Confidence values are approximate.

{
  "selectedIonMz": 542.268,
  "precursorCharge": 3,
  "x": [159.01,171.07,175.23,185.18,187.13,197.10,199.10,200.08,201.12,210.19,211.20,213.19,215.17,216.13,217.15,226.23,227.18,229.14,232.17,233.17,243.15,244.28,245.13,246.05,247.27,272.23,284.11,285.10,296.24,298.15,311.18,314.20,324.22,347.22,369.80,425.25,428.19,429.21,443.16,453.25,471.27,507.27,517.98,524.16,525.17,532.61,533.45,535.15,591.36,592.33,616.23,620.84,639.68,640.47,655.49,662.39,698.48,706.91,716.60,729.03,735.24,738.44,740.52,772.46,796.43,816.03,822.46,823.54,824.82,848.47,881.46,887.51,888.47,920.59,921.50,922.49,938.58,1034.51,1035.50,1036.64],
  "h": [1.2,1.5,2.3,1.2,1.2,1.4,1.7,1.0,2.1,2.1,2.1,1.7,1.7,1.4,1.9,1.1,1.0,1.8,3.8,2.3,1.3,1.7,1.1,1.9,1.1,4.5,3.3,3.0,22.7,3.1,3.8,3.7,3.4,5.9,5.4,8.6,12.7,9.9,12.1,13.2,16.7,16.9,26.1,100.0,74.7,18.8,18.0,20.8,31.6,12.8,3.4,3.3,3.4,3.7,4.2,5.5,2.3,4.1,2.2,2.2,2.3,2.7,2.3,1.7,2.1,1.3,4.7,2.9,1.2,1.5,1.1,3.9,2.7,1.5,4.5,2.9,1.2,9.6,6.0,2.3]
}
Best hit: WYQLIATGC(+57.02)K(+57.02)DGR
Posterior probability: 0.75
Not ruled out: WYQLIATGC(+57.02)KD(+57.02)GR (prob. 0.10)
Same sequence; the site is what is uncertain.
From protein: Nucleoporin SEH1 (SEH1, P53011) | Location: 227-239 | Neutral mass: 1623.782 Da
Marked peaks (first sequence): b_4 (591.36), y_9^2 (517.98), b_4^2 (296.24), b_4 iso1 (592.33), y_9 (1034.51), y_9 iso1 (1035.50), y_3 (347.22), y_8 (921.50), y_2 (232.17), y_8 iso1 (922.49), y_1 (175.23)

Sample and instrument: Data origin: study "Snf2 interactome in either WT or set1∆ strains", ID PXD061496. The biological material was derived from Saccharomyces cerevisiae. Experimental condition: material: Snf2-GFP affinity purification; extract: GFP nanobody pull-down, in-gel trypsin digest. Enzyme: trypsin. The instrument was Orbitrap Fusion. Fragment m/z values are accurate only to about 0.5.